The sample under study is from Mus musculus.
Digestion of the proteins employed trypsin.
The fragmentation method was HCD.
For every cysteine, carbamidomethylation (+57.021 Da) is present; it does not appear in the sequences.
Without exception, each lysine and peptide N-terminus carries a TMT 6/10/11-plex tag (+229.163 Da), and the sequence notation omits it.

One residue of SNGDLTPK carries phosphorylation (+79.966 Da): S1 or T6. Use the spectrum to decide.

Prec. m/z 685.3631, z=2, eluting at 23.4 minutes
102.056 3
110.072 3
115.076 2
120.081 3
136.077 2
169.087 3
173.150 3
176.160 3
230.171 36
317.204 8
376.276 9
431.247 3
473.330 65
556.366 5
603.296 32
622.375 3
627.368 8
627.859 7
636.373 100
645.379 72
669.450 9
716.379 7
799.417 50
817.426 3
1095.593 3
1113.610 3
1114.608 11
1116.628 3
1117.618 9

The site is T6, that is, SNGDLT[Phospho]PK. The site that agrees with b1 at 317.204, b4 at 603.296 and b5 at 716.379 is T6 and not S1.

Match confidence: 0.99
Explained peaks: 230.171: whole tag; 317.204: b1; 376.276: y1; 431.247: b2; 473.330: y2; 556.366: y3-H3PO4; 603.296: b4; 636.373: precursor-H3PO4^2; 669.450: y4-H3PO4; 716.379: b5; 799.417: b6-H3PO4